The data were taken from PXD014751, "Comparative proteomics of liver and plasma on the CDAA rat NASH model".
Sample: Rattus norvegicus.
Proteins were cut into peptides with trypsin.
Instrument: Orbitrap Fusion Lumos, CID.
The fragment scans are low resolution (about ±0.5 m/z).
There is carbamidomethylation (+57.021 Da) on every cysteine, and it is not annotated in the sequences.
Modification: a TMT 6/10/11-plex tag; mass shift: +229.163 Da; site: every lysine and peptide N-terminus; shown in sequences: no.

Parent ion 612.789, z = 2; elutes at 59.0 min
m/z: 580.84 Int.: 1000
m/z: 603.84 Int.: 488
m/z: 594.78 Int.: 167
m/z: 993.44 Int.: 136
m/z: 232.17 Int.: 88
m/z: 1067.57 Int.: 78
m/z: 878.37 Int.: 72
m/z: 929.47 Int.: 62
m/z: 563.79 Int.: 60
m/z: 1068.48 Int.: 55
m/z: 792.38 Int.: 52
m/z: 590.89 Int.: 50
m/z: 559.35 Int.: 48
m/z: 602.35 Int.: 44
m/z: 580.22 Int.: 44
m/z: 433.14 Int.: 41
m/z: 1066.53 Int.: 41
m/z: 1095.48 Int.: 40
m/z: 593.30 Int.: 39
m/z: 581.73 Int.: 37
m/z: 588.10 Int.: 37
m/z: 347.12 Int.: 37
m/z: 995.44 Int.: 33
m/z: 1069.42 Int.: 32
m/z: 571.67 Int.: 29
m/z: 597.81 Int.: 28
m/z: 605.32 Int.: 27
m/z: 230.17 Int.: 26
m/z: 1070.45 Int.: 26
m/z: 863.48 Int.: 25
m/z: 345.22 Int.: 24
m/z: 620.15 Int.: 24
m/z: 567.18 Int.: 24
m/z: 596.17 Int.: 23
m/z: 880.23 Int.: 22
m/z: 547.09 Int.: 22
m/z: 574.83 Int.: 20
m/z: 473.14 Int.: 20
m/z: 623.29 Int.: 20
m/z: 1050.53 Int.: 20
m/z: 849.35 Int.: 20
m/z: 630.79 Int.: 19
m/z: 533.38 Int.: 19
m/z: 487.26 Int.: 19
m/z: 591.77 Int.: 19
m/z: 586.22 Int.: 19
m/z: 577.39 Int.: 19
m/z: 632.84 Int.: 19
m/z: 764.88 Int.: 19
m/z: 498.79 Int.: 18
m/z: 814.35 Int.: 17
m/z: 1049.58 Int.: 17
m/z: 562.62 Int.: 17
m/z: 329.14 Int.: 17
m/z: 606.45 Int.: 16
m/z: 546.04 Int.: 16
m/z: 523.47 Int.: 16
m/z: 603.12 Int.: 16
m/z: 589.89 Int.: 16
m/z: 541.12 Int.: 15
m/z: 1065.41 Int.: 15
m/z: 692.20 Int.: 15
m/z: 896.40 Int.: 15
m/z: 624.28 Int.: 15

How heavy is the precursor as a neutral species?
Neutral mass = 2 × (m/z − 1.00728) = 1223.563 Da.

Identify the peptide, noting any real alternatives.
VM(ox)EGTDDGR
Probability: 98%

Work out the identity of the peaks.
ion	m/z
y2+ +GR	232.17
y3+ +D	347.12
y6+ +GTD	620.15
b3+ +VM(ox)E	605.32
b7+	993.44
b8+ +G	1050.53
y6-H2O+	602.35
p-H2O++	603.84

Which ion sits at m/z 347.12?
What appears at m/z 347.12 is y3+, namely the last 3 residues (DGR), charge 1+.